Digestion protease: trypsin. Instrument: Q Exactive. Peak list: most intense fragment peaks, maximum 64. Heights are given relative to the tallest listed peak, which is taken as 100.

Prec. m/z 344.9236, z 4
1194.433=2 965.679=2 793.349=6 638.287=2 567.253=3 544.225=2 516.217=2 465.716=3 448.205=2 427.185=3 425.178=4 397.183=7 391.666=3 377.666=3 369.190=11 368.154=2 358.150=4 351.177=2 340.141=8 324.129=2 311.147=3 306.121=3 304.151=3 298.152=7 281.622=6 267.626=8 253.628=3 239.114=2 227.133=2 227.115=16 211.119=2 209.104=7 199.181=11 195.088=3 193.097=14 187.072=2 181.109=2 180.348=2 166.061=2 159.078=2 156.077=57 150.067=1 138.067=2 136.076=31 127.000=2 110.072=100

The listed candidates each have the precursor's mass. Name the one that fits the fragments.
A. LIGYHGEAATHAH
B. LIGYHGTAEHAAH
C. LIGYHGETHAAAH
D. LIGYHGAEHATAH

C
Matched b and y ions: 6 for A, 6 for B, 8 for C and 5 for D.

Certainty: very strong
Assignments:
156.077: y1
227.115: y2
298.152: y3
369.190: y4
253.628: y5 2+
304.151: y6 2+
397.183: y8 2+
465.716: y9 2+
138.067: y1-H2O
209.104: y2-H2O
351.177: y4-H2O
199.181: a2
159.078: int. GE-CO
187.072: int. GE
195.088: int. HG
211.119: int. TH-CO
239.114: int. TH
306.121: int. HGE-H2O
324.129: int. HGE
358.150: int. GYH
425.178: int. HGET
110.072: Imm-H
136.076: Imm-Y